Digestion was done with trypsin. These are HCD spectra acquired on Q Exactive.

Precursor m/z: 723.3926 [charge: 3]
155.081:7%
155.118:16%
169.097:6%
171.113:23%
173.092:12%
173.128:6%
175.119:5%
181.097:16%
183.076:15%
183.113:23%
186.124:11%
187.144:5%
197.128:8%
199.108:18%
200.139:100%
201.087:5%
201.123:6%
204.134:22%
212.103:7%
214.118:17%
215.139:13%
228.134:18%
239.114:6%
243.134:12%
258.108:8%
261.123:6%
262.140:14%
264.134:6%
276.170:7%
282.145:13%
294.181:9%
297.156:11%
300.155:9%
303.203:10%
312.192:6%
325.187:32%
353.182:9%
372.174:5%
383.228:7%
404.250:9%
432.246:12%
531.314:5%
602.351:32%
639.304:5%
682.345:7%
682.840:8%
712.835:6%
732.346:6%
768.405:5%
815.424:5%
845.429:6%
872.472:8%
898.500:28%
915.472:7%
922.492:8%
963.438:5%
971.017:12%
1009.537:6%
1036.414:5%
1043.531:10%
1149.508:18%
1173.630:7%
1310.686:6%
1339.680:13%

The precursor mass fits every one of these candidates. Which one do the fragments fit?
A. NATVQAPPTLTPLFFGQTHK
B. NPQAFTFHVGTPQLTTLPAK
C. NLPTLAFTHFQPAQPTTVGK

Option C. Tally of matched b and y ions: 1 for A, 1 for B and 12 for C.

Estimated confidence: firm, 99%
Matched peaks:
ion	m/z
y2	204.134
y3	303.203
y4	404.250
y6	602.351
y9	898.500
y11	1173.630
y12	1310.686
y15++	815.424
y17++	922.492
y18++	971.017
b2	228.134
b3	325.187
y2-H2O	186.124
y10-NH3	1009.537
a2	200.139
internal-PTT-H2O	282.145
internal-LPT-H2O	294.181
internal-QPA	297.156
internal-PTT	300.155
internal-LPT	312.192
internal-PTLA	383.228
Likely interfering peptide: EAGIELEFKGEGMDEVGIDK, 3+, precursor 722.69. Ions: b2 201.087, b3 258.108, y2 262.140, y4 432.246, y5 531.314, y11 1149.508